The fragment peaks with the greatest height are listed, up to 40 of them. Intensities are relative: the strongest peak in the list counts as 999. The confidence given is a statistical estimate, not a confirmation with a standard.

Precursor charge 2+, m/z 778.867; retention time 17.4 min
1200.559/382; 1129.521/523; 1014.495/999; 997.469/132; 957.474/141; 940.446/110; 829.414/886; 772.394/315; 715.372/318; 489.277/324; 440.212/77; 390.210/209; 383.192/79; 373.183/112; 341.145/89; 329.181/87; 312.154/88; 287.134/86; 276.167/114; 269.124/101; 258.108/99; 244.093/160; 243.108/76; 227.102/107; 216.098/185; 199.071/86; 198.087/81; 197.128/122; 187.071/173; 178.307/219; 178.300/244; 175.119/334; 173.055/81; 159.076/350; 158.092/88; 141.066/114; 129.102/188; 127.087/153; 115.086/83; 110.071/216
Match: LGN(deam)AADGQGGPEVNTR
Conf.: 95%
Calculated monoisotopic mass: 1555.7227 Da
Cleavages seen: 11 of 15
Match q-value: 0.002
Source protein: WAP domain-containing protein (O3P69_010673, A0AAW0THI6)
Protein positions: 169-184
Taxon: Scylla paramamosain
Order not fixed by the main ion series: L1-A4, P11-E12
Labelled peaks:
- 158.092: y1-NH3
- 159.076: internal-N(deam)A-CO
- 173.055: internal-GN(deam)
- 175.119: y1
- 187.071: internal-N(deam)A
- 198.087: internal-NT-H2O
- 216.098: internal-NT
- 227.102: internal-PE
- 243.108: internal-GQG
- 244.093: internal-GN(deam)A
- 258.108: internal-N(deam)AA
- 276.167: y2
- 341.145: internal-GGPE
- 373.183: y3-NH3
- 383.192: internal-GPEV
- 390.210: y3
- 440.212: internal-PEVN
- 489.277: y4
- 715.372: y6
- 772.394: y7
- 829.414: y8
- 940.446: y9-NH3
- 957.474: y9
- 997.469: y10-NH3
- 1014.495: y10
- 1129.521: y11
- 1200.559: y12

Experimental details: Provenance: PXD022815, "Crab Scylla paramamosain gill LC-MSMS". The specimen is from Scylla paramamosain. Digestion enzyme: trypsin. Instrument: Orbitrap Fusion Lumos, HCD.